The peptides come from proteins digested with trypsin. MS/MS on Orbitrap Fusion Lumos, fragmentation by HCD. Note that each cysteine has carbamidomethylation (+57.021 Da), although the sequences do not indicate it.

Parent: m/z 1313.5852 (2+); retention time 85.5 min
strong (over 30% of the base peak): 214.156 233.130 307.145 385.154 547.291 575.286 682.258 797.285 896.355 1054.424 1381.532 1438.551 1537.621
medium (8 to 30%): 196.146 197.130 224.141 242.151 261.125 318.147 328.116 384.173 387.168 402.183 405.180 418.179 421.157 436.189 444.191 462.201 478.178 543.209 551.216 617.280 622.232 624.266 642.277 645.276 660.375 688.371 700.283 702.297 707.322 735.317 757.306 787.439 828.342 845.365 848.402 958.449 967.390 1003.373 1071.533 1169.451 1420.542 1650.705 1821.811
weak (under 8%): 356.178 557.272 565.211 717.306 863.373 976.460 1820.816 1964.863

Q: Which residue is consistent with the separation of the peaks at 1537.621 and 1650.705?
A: The residue matching the gap of 113.084 is leucine or isoleucine (L/I), residue mass 113.084.

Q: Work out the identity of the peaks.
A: 307.145 (y2) | 436.189 (y3) | 551.216 (y4) | 682.258 (y5) | 797.285 (y6) | 896.355 (y7) | 967.390 (y8) | 1054.424 (y9) | 1169.451 (y10) | 1381.532 (y12) | 1438.551 (y13) | 1537.621 (y14) | 1650.705 (y15) | 1820.816 (y17) | 1964.863 (y19) | 242.151 (b2) | 402.183 (b3) | 863.373 (b8) | 976.460 (b9) | 418.179 (y3-H2O) | 1420.542 (y13-H2O) | 224.141 (b2-H2O) | 384.173 (b3-H2O) | 385.154 (b3-NH3) | 645.276 (b5-NH3) | 702.297 (b6-NH3) | 845.365 (b8-H2O) | 958.449 (b9-H2O) | 1071.533 (b10-H2O) | 214.156 (a2) | 233.130 (internal PY-CO) | 261.125 (internal PY) | 318.147 (internal PYG) | 328.116 (internal PDD) | 405.180 (internal PYGS) | 421.157 (internal CPY) | 462.201 (internal PYGSG) | 478.178 (internal CPYG) | 575.286 (internal PYGSGI) | 1821.811 (y17 13C)

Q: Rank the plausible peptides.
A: QICPYGSGIIVGPDDSAVDMDECK
Confidence: 0.99

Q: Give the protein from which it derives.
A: Fibrillin-1 (FBN1, P35555), residues 2109 to 2132.